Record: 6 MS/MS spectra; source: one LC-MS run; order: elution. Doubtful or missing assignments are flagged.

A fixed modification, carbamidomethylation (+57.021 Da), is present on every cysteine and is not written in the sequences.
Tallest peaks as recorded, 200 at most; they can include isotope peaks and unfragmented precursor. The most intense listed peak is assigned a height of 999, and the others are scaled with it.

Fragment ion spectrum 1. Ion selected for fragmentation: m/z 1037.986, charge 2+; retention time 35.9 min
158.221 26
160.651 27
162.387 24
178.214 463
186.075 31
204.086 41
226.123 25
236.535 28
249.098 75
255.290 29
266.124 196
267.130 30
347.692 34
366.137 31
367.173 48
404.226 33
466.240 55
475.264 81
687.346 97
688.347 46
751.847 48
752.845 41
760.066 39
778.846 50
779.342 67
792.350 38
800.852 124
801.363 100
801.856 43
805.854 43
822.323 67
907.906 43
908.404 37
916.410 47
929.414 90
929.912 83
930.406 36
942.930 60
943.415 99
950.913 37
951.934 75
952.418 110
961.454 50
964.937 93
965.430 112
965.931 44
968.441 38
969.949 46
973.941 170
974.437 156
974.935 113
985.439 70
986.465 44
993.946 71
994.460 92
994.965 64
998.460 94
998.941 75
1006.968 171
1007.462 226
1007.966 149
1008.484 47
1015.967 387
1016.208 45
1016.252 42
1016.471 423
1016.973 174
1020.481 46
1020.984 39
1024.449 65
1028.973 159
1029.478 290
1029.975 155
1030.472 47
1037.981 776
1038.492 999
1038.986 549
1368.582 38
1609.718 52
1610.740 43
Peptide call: HQTVLQNTEGKNPDAWAK + a calcium ion in place of two protons (+37.947 Da) (site open)
Confidence in the match: high, 90%
Other contenders: none
Matched peaks:
m/z 249.098: b(2)-NH3
m/z 266.124: b(2)
m/z 267.130: b(2) M+1
m/z 367.173: b(3)
m/z 404.226: y(3)
m/z 466.240: b(4)
m/z 475.264: y(4)
m/z 687.346: y(6)
m/z 688.347: y(6) M+1
m/z 792.350: b(14)-NH3²⁺
m/z 800.852: b(14)²⁺
m/z 929.414: b(16)²⁺
m/z 929.912: b(16)²⁺ M+1
m/z 930.406: b(16)²⁺ M+2
m/z 964.937: b(17)²⁺
m/z 965.430: b(17)²⁺ M+1
m/z 965.931: b(17)²⁺ M+2
m/z 1028.973: precursor-H2O²⁺
m/z 1029.478: precursor-NH3²⁺
m/z 1029.975: precursor-NH3²⁺ M+1
m/z 1030.472: precursor-NH3²⁺ M+2
m/z 1037.981: precursor²⁺
m/z 1038.492: precursor²⁺ M+1
m/z 1038.986: precursor²⁺ M+2
m/z 1368.582: y(12)
m/z 1609.718: y(14)

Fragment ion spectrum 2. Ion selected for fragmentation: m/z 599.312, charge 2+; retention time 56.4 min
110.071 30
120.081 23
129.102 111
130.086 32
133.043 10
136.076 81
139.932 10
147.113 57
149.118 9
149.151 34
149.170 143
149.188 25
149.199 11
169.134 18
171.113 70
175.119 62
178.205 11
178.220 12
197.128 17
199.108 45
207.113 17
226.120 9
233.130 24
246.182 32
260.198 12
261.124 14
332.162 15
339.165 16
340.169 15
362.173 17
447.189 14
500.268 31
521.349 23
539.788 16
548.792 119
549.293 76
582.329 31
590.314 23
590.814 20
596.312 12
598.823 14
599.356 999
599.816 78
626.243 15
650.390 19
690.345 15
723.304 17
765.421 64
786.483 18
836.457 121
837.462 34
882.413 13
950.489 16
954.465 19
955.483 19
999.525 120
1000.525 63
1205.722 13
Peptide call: TPYADEFKVK
Confidence in the match: very high, 99%
Other contenders: none
Matched peaks:
m/z 120.081: imm F
m/z 129.102: y(1)-H2O
m/z 130.086: y(1)-NH3
m/z 136.076: imm Y
m/z 147.113: y(1)
m/z 171.113: a(2)
m/z 199.108: b(2)
m/z 233.130: int. PY-CO
m/z 246.182: y(2)
m/z 261.124: int. PY
m/z 332.162: int. PYA
m/z 362.173: b(3)
m/z 447.189: int. PYAD
m/z 500.268: y(8)²⁺
m/z 521.349: y(4)
m/z 539.788: y(9)-H2O²⁺
m/z 548.792: y(9)²⁺
m/z 549.293: y(9)²⁺ M+1
m/z 590.314: precursor-H2O²⁺
m/z 590.814: precursor-H2O²⁺ M+1
m/z 650.390: y(5)
m/z 723.304: int. PYADEF
m/z 765.421: y(6)
m/z 836.457: y(7)
m/z 837.462: y(7) M+1
m/z 999.525: y(8)
m/z 1000.525: y(8) M+1

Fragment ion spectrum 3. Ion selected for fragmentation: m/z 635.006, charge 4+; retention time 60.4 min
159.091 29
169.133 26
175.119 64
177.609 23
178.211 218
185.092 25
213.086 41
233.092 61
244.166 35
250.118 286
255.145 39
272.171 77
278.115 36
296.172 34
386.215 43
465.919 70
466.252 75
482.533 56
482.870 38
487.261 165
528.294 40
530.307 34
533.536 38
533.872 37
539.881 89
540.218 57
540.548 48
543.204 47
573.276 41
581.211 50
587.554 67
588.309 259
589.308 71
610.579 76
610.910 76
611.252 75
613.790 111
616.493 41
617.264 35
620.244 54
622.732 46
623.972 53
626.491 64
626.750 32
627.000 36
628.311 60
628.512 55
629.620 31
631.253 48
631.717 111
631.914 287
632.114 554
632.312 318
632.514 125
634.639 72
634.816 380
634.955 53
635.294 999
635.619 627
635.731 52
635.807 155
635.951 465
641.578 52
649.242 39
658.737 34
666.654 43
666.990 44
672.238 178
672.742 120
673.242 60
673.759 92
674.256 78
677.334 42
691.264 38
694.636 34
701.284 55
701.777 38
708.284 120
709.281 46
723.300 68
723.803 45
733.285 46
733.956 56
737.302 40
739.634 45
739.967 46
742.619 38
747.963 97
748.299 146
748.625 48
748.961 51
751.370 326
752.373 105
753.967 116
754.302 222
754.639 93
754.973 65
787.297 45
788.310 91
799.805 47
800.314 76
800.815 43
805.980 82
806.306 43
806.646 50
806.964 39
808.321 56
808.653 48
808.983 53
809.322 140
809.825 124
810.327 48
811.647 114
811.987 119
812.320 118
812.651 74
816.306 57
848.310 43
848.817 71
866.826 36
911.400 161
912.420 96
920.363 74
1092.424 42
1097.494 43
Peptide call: no peptide assigned

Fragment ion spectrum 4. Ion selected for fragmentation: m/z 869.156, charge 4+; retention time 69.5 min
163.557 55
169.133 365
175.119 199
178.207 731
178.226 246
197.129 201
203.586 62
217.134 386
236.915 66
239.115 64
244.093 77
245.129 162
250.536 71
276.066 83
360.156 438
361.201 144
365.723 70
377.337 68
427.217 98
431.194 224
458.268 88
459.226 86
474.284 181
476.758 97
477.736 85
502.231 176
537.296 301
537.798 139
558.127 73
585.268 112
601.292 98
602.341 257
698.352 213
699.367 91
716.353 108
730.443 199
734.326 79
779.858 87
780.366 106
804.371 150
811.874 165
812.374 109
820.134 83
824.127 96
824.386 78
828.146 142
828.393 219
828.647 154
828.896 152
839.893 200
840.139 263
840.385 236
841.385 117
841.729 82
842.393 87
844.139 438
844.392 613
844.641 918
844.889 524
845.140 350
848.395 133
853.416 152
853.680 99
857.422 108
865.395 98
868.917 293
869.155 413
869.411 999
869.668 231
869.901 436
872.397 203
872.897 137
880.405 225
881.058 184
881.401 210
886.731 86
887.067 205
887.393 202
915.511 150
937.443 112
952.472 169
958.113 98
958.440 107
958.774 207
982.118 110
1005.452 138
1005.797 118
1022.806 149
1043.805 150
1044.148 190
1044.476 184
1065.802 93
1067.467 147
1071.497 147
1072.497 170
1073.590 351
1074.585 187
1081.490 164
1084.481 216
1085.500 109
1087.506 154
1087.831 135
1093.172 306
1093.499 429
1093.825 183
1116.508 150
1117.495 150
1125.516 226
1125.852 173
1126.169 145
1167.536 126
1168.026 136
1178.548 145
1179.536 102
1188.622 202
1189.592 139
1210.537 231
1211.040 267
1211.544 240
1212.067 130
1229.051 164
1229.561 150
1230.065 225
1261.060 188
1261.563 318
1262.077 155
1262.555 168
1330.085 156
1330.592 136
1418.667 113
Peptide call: VPFDAATLHTSTAMAAQHGM(ox)DDDGTGQKQIWR as its M+1 isotope
Confidence in the match: moderate, 80%
Other contenders: VPFDAATLHTSTAM(ox)AAQHGMDDDGTGQKQIWR as its M+1 isotope, very low, 15%
Matched peaks under the best match:
m/z 169.133: a(2)
m/z 175.119: y(1)
m/z 197.129: b(2)
m/z 360.156: int. PFD
m/z 361.201: y(2)
m/z 365.723: y(5)²⁺
m/z 431.194: int. PFDA
m/z 458.268: y(7)²⁺
m/z 459.226: b(4)
m/z 474.284: y(3)
m/z 476.758: b(9)²⁺
m/z 502.231: int. PFDAA
m/z 537.296: y(9)²⁺
m/z 537.798: y(9)²⁺ M+1
m/z 601.292: b(6)
m/z 602.341: y(4)
m/z 730.443: y(5)
m/z 811.874: y(14)²⁺
m/z 812.374: y(14)²⁺ M+1
m/z 844.139: y(31)⁴⁺
m/z 844.392: y(31)⁴⁺ M+1
m/z 844.641: y(31)⁴⁺ M+2
m/z 844.889: y(31)⁴⁺ M+3
m/z 848.395: b(17)-H2O²⁺
m/z 857.422: b(17)²⁺
m/z 880.405: y(15)²⁺
m/z 886.731: y(24)³⁺
m/z 887.067: y(24)³⁺ M+1
m/z 915.511: y(7)
m/z 952.472: b(9)
m/z 958.113: y(26)³⁺
m/z 958.440: y(26)³⁺ M+1
m/z 958.774: y(26)³⁺ M+2
m/z 1005.452: y(28)³⁺
m/z 1043.805: y(29)³⁺
m/z 1044.148: y(29)³⁺ M+1
m/z 1044.476: y(29)³⁺ M+2
m/z 1073.590: y(9)
m/z 1074.585: y(9) M+1
m/z 1085.500: b(21)²⁺
m/z 1116.508: y(20)²⁺
m/z 1178.548: y(22)-CH4SO²⁺
m/z 1188.622: y(10)
m/z 1210.537: y(22)²⁺
m/z 1211.040: y(22)²⁺ M+1
m/z 1211.544: y(22)²⁺ M+2
m/z 1229.051: b(24)²⁺
m/z 1229.561: b(24)²⁺ M+1
m/z 1230.065: b(24)²⁺ M+2
m/z 1261.060: y(23)²⁺
m/z 1261.563: y(23)²⁺ M+1
m/z 1418.667: y(12)

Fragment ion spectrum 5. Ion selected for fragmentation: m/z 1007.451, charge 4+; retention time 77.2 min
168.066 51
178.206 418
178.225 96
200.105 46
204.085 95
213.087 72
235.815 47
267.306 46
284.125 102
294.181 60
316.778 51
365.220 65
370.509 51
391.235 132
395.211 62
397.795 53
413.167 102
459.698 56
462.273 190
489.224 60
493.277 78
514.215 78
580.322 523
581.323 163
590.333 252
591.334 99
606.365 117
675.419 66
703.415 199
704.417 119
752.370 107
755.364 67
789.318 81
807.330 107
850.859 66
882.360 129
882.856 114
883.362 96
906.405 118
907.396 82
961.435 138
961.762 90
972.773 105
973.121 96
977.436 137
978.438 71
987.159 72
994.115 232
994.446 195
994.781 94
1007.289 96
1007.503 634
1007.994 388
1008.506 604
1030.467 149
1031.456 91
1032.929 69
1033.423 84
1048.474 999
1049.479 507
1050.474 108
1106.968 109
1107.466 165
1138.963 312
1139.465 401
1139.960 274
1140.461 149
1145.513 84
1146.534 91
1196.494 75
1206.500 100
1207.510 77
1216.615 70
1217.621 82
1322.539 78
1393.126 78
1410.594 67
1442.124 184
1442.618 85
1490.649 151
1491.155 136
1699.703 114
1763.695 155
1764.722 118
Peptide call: KCSGTEGSVAAPPPVAQLPDAETPSEEDCM(ox)FGN(deam)GKGYR
Confidence in the match: high, 90%
Other contenders: none
Matched peaks:
m/z 200.105: int. AQ
m/z 213.087: int. PD
m/z 284.125: int. PDA
m/z 294.181: int. PPV
m/z 365.220: int. PPVA
m/z 391.235: int. PPPV
m/z 395.211: y(3)
m/z 413.167: int. PDAE
m/z 462.273: int. PPPVA
m/z 489.224: b(10)²⁺
m/z 493.277: int. PPVAQ
m/z 514.215: int. PDAET
m/z 580.322: y(5)
m/z 581.323: y(5) M+1
m/z 590.333: int. PPPVAQ
m/z 591.334: int. PPPVAQ M+1
m/z 606.365: int. PPVAQL
m/z 752.370: y(7)
m/z 755.364: b(16)²⁺
m/z 789.318: b(8)-H2O
m/z 807.330: b(8)
m/z 882.360: y(15)²⁺
m/z 882.856: y(15)²⁺ M+1
m/z 883.362: y(15)²⁺ M+2
m/z 906.405: b(9)
m/z 961.435: y(26)³⁺
m/z 961.762: y(26)³⁺ M+1
m/z 977.436: b(10)
m/z 978.438: b(10) M+1
m/z 1030.467: b(11)-H2O
m/z 1031.456: b(11)-NH3
m/z 1032.929: y(18)²⁺
m/z 1033.423: y(18)²⁺ M+1
m/z 1048.474: b(11)
m/z 1049.479: b(11) M+1
m/z 1050.474: b(11) M+2
m/z 1106.968: y(20)-CH4SO²⁺
m/z 1107.466: y(20)-CH4SO²⁺ M+1
m/z 1138.963: y(20)²⁺
m/z 1139.465: y(20)²⁺ M+1
m/z 1139.960: y(20)²⁺ M+2
m/z 1140.461: y(20)²⁺ M+3
m/z 1145.513: b(12)
m/z 1206.500: y(10)
m/z 1207.510: y(10) M+1
m/z 1393.126: y(25)²⁺
m/z 1699.703: y(15)-CH4SO
m/z 1763.695: y(15)

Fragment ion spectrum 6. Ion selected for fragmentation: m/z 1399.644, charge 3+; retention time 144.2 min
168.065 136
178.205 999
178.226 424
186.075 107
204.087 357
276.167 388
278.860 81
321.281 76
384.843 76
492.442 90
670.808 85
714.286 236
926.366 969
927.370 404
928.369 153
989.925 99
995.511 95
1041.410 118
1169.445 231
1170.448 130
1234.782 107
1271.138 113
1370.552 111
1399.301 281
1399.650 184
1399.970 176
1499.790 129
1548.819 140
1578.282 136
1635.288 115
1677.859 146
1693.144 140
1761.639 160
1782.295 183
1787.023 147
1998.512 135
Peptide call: KFPSGTFEQVSQLVKEVVSLTEACCAEGADPDCYDTR as its M+3 isotope
Confidence in the match: low, 60%
Other contenders: none
Matched peaks:
m/z 276.167: b(2)
m/z 714.286: y(5)
m/z 926.366: y(7)
m/z 927.370: y(7) M+1
m/z 928.369: y(7) M+2
m/z 1041.410: y(8)
m/z 1169.445: y(10)
m/z 1170.448: y(10) M+1
m/z 1548.819: b(14)

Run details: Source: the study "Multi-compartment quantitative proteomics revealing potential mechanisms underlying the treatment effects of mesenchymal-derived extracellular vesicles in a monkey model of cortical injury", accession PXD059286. The sample was taken from Macaca mulatta. Experimental condition: material: depleted plasma; health: cortical injury of primary motor cortex; time: 14 days after injury (before second infusion). The protease used was trypsin. The measurements used Orbitrap Fusion Lumos as the mass spectrometer and HCD for fragmentation.